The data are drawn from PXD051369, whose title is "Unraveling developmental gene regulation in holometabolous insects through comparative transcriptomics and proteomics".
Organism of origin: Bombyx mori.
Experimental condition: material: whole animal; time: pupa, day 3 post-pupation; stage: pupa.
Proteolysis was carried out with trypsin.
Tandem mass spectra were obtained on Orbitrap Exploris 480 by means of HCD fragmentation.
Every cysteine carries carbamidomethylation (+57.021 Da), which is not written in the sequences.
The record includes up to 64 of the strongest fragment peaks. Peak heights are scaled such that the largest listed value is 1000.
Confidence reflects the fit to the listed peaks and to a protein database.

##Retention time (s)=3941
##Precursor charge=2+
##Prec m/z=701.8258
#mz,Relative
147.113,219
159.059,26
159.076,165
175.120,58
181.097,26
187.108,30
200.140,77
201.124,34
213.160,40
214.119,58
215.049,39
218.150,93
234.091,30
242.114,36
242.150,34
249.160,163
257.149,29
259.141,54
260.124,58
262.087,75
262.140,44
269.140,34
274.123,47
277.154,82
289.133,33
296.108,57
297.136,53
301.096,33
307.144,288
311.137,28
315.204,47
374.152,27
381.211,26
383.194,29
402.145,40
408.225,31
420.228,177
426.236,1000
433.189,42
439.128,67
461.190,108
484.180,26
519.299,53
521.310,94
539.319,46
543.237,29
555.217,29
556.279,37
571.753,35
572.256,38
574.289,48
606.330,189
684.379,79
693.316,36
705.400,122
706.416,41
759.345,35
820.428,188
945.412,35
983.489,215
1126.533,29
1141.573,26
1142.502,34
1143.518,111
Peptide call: TGTCYDVSVLCK (prob. 0.90)
Monoisotopic mass: 1401.6268 Da; Precursor mass error: +7.3 ppm; Intensity explained: 39%; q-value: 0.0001; Measured neutral mass: 1401.637 Da
Peaks accounted for: y1 (147.113) | b2 (159.076) | b3-H2O (242.114) | b3 (260.124) | y2-H2O (289.133) | y2 (307.144) | b4-H2O (402.145) | y3 (420.228) | int CYD (439.128) | y4 (519.299) | y9^2+ (572.256) | y5 (606.330) | precursor-NH3^2+ (693.316) | y6 (705.400) | y7 (820.428) | y8 (983.489) | y9 (1143.518)